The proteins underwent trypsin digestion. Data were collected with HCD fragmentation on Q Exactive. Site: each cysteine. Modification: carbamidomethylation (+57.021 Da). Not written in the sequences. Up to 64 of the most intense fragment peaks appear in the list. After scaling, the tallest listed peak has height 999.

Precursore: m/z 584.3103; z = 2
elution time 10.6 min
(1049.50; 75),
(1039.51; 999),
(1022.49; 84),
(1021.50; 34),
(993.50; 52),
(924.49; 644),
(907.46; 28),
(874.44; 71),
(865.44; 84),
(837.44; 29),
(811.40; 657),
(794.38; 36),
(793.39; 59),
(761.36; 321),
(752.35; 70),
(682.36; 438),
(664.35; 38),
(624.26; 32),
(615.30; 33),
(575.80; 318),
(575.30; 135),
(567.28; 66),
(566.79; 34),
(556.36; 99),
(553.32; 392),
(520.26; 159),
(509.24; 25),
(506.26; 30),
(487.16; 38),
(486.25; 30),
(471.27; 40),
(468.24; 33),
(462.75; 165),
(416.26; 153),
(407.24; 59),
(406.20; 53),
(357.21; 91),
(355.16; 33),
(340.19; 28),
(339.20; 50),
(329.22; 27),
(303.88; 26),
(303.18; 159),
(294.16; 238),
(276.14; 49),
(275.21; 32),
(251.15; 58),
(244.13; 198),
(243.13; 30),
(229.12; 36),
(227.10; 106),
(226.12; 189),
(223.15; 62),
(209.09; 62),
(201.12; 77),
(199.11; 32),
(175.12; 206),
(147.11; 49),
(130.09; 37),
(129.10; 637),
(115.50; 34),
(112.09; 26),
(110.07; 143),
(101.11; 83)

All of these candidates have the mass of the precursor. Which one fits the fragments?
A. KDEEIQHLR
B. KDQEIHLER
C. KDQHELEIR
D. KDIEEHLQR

D, peptide KDIEEHLQR.

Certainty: almost certain, 99%
Annotation:
175.12 → y1
303.18 → y2
416.26 → y3
553.32 → y4
682.36 → y5
811.40 → y6
406.20 → y6^2+
924.49 → y7
462.75 → y7^2+
1039.51 → y8
520.26 → y8^2+
244.13 → b2
357.21 → b3
486.25 → b4
615.30 → b5
752.35 → b6
865.44 → b7
993.50 → b8
664.35 → y5-H2O
793.39 → y6-H2O
794.38 → y6-NH3
907.46 → y7-NH3
1021.50 → y8-H2O
1022.49 → y8-NH3
226.12 → b2-H2O
227.10 → b2-NH3
339.20 → b3-H2O
340.19 → b3-NH3
468.24 → b4-H2O
101.11 → a1
329.22 → a3
837.44 → a7
575.30 → precursor-H2O^2+
575.80 → precursor-NH3^2+
201.12 → internal DI-CO
223.15 → internal HL-CO
229.12 → internal DI
243.13 → internal IE
251.15 → internal HL
509.24 → internal IEEH
110.07 → imm H
112.09 → imm R-NH3